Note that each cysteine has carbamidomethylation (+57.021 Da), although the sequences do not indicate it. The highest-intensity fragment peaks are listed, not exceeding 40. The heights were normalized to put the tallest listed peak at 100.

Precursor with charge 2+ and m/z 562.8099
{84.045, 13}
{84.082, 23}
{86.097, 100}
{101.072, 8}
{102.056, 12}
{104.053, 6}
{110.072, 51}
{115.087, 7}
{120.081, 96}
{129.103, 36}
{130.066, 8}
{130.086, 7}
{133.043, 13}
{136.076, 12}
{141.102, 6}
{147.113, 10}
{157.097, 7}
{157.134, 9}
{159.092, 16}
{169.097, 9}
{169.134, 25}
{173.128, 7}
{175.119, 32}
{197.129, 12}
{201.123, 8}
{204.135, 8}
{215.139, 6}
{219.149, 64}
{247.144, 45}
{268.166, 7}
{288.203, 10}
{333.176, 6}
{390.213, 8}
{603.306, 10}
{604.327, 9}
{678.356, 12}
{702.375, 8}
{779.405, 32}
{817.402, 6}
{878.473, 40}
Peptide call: VFVTDFGLAR
How sure: 0.85
Not ruled out: n/a
Formula: C53H81N13O14 | Theoretical neutral mass: 1123.6026 Da | Share of listed intensity explained: 54% | Backbone bonds with an ion: 4 of 9 | Residues whose order the peaks leave open: V1-F2, D5-A9
Ion assignments:
86.097,imm. L/I
120.081,imm. F
219.149,a2
247.144,b2
878.473,y8
779.405,y7
175.119,y1
678.356,y6
201.123,int VT
173.128,int VT-CO

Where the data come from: Sample: Myxococcus xanthus DK 1622. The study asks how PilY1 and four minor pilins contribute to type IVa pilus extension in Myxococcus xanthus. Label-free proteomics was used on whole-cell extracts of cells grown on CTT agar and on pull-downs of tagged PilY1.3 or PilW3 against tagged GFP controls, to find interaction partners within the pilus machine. Recorded for this sample: strain: DK1622 derivative. Cleaved with trypsin. The peptides were measured on Q Exactive.